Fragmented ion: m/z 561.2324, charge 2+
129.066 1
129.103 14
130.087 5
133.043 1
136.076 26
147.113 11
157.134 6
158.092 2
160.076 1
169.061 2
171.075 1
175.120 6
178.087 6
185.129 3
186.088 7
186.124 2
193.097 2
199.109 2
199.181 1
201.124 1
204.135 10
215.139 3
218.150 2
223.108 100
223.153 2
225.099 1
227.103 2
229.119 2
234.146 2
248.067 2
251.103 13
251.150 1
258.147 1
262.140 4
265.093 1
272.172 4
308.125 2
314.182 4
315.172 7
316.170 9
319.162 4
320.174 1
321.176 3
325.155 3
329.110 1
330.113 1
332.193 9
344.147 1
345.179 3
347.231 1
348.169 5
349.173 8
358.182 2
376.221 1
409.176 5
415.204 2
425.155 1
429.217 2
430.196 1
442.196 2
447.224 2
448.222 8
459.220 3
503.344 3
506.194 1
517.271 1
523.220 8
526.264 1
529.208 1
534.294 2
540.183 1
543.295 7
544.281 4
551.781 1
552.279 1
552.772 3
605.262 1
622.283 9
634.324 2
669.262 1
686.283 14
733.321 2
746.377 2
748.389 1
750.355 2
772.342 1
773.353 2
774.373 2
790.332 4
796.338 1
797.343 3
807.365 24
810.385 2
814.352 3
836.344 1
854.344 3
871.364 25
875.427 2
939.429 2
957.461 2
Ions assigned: 147.11 y1+; 262.14 y2+; 409.18 y3+; 523.22 y4+; 686.28 y5+; 871.36 y7+; 251.10 b2+; 308.13 b3+; 129.10 y1-H2O+; 130.09 y1-NH3+; 345.18 y3-CH4SO+; 459.22 y4-CH4SO+; 506.19 y4-NH3+; 622.28 y5-CH4SO+; 669.26 y5-NH3+; 796.34 y6-H2O+; 807.37 y7-CH4SO+; 854.34 y7-NH3+; 223.11 a2+; 158.09 int GQ-CO; 186.09 int GQ; 136.08 imm(Y)
Possible sequences:
#1 SYGQYNM(ox)DK: 0.99
PTMs: oxidation on M7
Elemental formula: C47H68N12O18S
Calculated monoisotopic mass: 1120.4495 Da
Error: +0.6 ppm
Cleavages seen: 7 of 8
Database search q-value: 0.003
Measured neutral mass: 1120.450 Da
Cleavage: one end was not made by the enzyme

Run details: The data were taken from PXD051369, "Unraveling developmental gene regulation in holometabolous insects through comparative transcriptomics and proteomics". The sample originates from Bombyx mori. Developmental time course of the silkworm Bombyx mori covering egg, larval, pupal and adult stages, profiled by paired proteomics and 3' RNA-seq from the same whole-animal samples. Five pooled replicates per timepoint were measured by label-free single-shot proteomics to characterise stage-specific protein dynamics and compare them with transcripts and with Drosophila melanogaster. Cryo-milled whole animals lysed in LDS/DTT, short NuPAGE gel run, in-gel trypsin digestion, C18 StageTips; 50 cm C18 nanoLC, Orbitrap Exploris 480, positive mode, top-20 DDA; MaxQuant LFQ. Experimental condition: material: whole animal; time: pupa, day 3 post-pupation; stage: pupa. The digest was prepared with trypsin. The fragmentation method was HCD, and the measurements were made on Orbitrap Exploris 480.